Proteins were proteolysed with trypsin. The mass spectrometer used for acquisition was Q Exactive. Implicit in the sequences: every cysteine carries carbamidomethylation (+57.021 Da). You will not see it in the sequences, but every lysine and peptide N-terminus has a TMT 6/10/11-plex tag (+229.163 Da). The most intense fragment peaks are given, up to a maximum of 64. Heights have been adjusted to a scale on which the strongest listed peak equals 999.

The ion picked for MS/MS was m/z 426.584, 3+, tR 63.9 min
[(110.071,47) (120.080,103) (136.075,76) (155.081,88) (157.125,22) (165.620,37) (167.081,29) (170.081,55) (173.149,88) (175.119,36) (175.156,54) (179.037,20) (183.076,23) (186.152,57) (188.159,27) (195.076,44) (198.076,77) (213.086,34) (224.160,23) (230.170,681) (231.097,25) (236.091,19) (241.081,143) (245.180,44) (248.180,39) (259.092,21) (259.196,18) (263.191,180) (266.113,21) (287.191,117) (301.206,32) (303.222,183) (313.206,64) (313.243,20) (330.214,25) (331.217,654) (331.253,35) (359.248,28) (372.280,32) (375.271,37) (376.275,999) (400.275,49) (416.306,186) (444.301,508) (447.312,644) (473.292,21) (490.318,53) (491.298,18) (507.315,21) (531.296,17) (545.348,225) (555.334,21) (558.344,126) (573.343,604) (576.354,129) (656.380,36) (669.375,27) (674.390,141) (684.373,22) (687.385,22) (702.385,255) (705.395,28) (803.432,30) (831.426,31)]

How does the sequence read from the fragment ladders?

The precursor m/z of 426.584 at charge 3+ translates to a neutral mass of 1276.730 Da.

From the C-terminus, the y series, with water plus one proton (19.018) as its origin:
y1 376.275: +357.257 = K(+229.16)
y2 447.312: +71.037 = A
y3 576.354: +129.042 = E
y4 705.395: +129.041 = E
Taking the last y ion from MH+ leaves 572.34 = unidentified residues

The b series goes from the N-terminus, and its starting value is a proton (1.007):
b1 331.217: +330.210 = T with the terminal +229.16
b2 444.301: +113.084 = L/I
b3 573.343: +129.042 = E
b4 702.385: +129.042 = E
b5 831.426: +129.041 = E
Step from the last b ion to MH+ less water: 428.30 = a gap that may be A + K(+229.16) (this step gives no order)

The matching sequence is TLEEEAK, which has a calculated mass of 1276.728 Da. Telling L from I takes more than these masses.

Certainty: 98%
Interpreted peaks:
* 224.160 = y(2)^2
* 230.170 = tag ion
* 231.097 = EE-CO internal
* 241.081 = EE-H2O internal
* 259.092 = EE internal
* 303.222 = a(1)
* 331.217 = b(1)
* 359.248 = y(1)-NH3
* 376.275 = y(1)
* 416.306 = a(2)
* 444.301 = b(2)
* 447.312 = y(2)
* 545.348 = a(3)
* 555.334 = b(3)-H2O
* 558.344 = y(3)-H2O
* 573.343 = b(3)
* 576.354 = y(3)
* 674.390 = a(4)
* 684.373 = b(4)-H2O
* 687.385 = y(4)-H2O
* 702.385 = b(4)
* 705.395 = y(4)
* 803.432 = a(5)
* 831.426 = b(5)